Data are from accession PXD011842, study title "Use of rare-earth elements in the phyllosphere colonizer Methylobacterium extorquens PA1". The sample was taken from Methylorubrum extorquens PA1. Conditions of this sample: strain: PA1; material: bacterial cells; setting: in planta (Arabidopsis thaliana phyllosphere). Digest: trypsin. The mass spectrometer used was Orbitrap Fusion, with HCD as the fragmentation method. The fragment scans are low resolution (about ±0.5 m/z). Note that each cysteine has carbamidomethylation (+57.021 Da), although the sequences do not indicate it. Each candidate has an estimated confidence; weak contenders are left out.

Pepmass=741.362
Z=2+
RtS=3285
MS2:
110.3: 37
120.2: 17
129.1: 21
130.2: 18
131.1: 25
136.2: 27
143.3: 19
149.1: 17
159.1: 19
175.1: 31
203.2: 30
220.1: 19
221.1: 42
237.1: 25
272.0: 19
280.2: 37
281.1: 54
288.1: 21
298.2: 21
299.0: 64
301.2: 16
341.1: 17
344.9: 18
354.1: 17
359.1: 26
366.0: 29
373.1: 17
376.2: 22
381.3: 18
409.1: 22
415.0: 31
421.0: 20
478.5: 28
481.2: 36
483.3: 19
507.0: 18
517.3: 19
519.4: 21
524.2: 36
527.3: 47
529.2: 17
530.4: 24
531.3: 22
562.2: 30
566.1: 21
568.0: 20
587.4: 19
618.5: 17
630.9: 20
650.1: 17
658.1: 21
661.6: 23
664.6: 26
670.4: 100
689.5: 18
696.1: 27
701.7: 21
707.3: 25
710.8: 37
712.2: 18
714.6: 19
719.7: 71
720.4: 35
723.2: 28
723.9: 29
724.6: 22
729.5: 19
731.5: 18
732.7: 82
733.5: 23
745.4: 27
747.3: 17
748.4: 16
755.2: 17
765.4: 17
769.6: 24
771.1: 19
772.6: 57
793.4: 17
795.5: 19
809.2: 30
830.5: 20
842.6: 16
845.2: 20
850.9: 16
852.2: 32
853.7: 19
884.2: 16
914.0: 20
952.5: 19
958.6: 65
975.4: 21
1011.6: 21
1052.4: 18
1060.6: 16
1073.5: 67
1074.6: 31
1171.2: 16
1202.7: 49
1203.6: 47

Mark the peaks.
  175.1 y1 +R
  288.1 y2 +I
  359.1 y3 +A
  527.3 y5 +PA
  772.6 y8 +GST
  958.6 y9 +W
  1073.5 y10 +D
  1202.7 y11 +E
  670.4 y12++ +H
  143.3 b1 +(carb)-V
  280.2 b2 +H
  409.1 b3 +E
  524.2 b4 +D
  1052.4 b9
  381.3 a3
  732.7 precursor-H2O++
  110.3 imm H
  159.1 imm W
  1074.6 y10 13C

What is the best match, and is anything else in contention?
- (carb)-VHEDWGSTPAAIR | 90%

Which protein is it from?
Urease subunit alpha (ureC, A0A1S1P8W5), residues 223 to 235.

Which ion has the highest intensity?
That peak, m/z 670.4, is y12++: the last 12 residues (HEDWGSTPAAIR), charge 2+.

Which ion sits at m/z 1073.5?
Ion: y10. m/z: 1073.5. Corresponds to the last 10 residues (DWGSTPAAIR), charge 1+.